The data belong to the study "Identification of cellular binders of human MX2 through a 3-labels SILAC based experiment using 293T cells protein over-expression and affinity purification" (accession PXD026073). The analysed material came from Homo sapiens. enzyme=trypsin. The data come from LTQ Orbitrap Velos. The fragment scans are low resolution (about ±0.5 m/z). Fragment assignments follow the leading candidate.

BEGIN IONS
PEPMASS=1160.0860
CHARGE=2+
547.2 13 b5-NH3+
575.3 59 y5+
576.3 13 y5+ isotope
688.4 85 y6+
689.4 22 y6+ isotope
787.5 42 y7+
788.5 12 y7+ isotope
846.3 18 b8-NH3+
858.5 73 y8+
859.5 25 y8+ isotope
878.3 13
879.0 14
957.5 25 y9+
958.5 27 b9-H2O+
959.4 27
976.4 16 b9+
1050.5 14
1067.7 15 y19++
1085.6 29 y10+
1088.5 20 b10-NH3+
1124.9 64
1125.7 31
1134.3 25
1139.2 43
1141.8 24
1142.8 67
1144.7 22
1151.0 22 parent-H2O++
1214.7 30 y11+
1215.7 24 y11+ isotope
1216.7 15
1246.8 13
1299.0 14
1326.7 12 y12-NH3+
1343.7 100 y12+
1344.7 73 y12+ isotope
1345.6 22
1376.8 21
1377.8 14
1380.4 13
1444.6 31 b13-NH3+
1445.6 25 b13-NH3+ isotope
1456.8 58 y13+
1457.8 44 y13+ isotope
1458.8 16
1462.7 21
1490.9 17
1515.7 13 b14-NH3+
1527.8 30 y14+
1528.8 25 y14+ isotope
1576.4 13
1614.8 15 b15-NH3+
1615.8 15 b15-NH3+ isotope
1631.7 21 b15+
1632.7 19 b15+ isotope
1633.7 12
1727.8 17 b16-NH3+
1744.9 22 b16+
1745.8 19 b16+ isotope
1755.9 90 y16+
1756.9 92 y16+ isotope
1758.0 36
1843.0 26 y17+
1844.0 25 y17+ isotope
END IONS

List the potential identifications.
QGQYSPMAIEEQVAVIYAGVR[Label:13C(6)15N(4)] (near certain)

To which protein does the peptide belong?
ATP synthase F(1) complex subunit alpha, mitochondrial (ATP5F1A, P25705), residues 473 to 493.

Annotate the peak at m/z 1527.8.
m/z 1527.8 is y14+: the last 14 residues (AIEEQVAVIYAGVR), charge 1+.

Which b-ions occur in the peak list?
b9, b15 and b16.

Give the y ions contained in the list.
y5, y6, y7, y8, y9, y10, y11, y12, y13, y14, y16, y17 and y19.